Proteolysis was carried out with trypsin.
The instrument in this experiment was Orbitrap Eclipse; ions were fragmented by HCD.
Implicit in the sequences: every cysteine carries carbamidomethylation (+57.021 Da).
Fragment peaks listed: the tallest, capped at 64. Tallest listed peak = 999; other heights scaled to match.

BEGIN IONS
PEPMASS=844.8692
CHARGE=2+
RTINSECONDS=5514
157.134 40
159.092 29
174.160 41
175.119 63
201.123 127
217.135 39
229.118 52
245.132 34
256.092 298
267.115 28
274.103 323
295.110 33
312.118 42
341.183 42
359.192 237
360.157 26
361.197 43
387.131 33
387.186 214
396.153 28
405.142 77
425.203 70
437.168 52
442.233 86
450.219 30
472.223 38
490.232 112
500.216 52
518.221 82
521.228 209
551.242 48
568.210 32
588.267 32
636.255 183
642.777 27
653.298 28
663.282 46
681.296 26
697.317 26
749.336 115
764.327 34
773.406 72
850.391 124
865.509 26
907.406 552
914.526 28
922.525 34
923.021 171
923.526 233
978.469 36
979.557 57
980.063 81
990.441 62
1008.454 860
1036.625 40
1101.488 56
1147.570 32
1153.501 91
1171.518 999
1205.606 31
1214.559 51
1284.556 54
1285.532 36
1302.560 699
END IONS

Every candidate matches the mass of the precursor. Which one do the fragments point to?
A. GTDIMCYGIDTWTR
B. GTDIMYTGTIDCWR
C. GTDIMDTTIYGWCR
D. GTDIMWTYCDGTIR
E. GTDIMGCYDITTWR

Final answer: B, GTDIMYTGTIDCWR. In terms of matched b and y ions, the counts are 6 for A, 13 for B, 7 for C, 6 for D and 7 for E.

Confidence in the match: 99%
Annotated peaks: 1171.518 -> y_9; 1008.454 -> y_8; 1302.560 -> y_10; 907.406 -> y_7; 274.103 -> b_3; 256.092 -> b_3-H2O; 359.192 -> a_4; 387.186 -> b_4; 521.228 -> y_3; 636.255 -> y_4; 201.123 -> DI-CO internal; 850.391 -> y_6; 749.336 -> y_5; 1153.501 -> y_9-H2O; 175.119 -> y_1; 990.441 -> y_8-H2O; 1284.556 -> y_10-H2O; 229.118 -> DI internal; 500.216 -> b_5-H2O; 663.282 -> b_6-H2O; 361.197 -> y_2; 217.135 -> IM-CO internal; 1285.532 -> y_10-NH3; 764.327 -> b_7-H2O; 245.132 -> IM internal; 295.110 -> MY internal; 159.092 -> imm W; 653.298 -> a_6; 267.115 -> MY-CO internal; 642.777 -> y_10-H2O²⁺; 360.157 -> DIM internal; 681.296 -> b_6